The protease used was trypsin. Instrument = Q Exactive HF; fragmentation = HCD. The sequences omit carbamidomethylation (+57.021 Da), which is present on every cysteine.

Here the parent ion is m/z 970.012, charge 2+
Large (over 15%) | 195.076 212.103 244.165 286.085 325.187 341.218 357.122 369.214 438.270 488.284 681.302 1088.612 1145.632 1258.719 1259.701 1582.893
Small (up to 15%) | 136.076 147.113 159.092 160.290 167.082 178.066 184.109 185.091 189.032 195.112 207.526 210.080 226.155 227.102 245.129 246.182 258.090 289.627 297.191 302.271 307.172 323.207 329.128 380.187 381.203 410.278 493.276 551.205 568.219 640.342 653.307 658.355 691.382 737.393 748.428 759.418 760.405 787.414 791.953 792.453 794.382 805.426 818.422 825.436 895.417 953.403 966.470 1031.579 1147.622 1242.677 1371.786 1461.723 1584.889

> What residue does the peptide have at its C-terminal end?
Lysine, K.

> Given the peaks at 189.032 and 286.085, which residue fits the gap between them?
Gap 97.053: proline (P), residue mass 97.053.

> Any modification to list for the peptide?
Yes. What should be reported: formylation on the N-terminus.

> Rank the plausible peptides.
(fo)-CPAPNLLGGPSVFIFPPK [probable]

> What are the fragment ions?
y1+ at 147.113 | PS-H2O internal at 167.082 | PN-CO internal at 184.109 | PS internal at 185.091 | b1+ at 189.032 | PP internal at 195.112 | PN internal at 212.103 | y2-H2O+ at 226.155 | y2+ at 244.165 | FP internal at 245.129 | a2+ at 258.090 | b2+ at 286.085 | y3-H2O+ at 323.207 | PNL internal at 325.187 | a3+ at 329.128 | y3+ at 341.218 | b3+ at 357.122 | PNLL internal at 438.270 | y4+ at 488.284 | PAPNL internal at 493.276 | b5+ at 568.219 | a6+ at 653.307 | b6+ at 681.302 | PSVFIF internal at 691.382 | y15++ at 791.953 | b7+ at 794.382 | y9+ at 1031.579 | y10+ at 1088.612 | y11+ at 1145.632 | y12+ at 1258.719 | y13+ at 1371.786 | y15+ at 1582.893

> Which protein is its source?
Immunoglobulin heavy constant gamma 2A (Ighg2a, P01865), residues 111 to 128; it is shared, with other genes numbering 2.

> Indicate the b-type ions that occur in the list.
b1, b2, b3, b5, b6 and b7.

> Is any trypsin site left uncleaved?
None.